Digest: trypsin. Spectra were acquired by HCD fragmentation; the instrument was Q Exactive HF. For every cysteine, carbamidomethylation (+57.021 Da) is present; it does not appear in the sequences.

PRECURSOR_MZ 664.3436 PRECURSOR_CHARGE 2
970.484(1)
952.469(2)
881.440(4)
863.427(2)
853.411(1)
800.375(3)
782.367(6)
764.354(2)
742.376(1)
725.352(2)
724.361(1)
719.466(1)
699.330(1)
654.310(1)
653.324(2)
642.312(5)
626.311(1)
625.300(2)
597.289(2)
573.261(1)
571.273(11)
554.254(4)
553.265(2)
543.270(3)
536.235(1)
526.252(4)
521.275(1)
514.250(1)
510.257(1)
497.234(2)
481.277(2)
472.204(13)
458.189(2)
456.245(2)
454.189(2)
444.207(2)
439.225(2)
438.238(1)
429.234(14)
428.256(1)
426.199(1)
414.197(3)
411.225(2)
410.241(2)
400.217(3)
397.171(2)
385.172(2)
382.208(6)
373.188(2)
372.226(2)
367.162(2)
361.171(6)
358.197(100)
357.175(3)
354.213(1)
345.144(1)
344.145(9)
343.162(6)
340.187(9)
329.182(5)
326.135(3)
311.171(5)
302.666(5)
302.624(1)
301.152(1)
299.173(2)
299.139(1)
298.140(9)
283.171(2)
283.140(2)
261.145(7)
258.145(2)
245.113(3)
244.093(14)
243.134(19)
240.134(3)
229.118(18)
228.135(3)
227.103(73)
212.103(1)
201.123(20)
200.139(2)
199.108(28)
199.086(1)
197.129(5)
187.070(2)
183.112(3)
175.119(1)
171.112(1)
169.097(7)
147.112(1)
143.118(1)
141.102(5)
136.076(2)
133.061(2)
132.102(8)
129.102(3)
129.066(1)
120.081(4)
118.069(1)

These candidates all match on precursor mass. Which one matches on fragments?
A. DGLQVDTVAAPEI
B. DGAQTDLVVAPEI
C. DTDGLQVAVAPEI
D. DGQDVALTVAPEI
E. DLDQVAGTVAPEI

Option: E; peptide: DLDQVAGTVAPEI. The b and y ions that match come to 6 for A, 7 for B, 6 for C, 7 for D and 12 for E.

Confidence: 99%
Peak assignments: [(129.07, "int AG"), (132.10, "y1"), (141.10, "int AP-CO"), (143.12, "int VA-CO"), (169.10, "int AP"), (171.11, "int VA"), (199.11, "int PE-CO"), (200.14, "int QV-CO"), (201.12, "a2"), (227.10, "int PE"), (228.14, "int QV"), (229.12, "b2"), (240.13, "int GTV-H2O"), (243.13, "y2-H2O"), (244.09, "int DQ"), (258.15, "int GTV"), (261.15, "y2"), (298.14, "int APE"), (299.17, "int QVA"), (326.14, "b3-H2O"), (329.18, "int VAGT"), (340.19, "y3-H2O"), (343.16, "int DQV"), (344.15, "b3"), (357.18, "int LDQ"), (358.20, "y3"), (411.23, "y4-H2O"), (414.20, "int DQVA"), (429.23, "y4"), (444.21, "a4"), (454.19, "b4-H2O"), (456.25, "int LDQV"), (472.20, "b4"), (553.27, "b5-H2O"), (571.27, "b5"), (642.31, "b6"), (699.33, "b7"), (782.37, "b8-H2O"), (800.38, "b8"), (881.44, "b9-H2O"), (952.47, "b10-H2O"), (970.48, "b10")]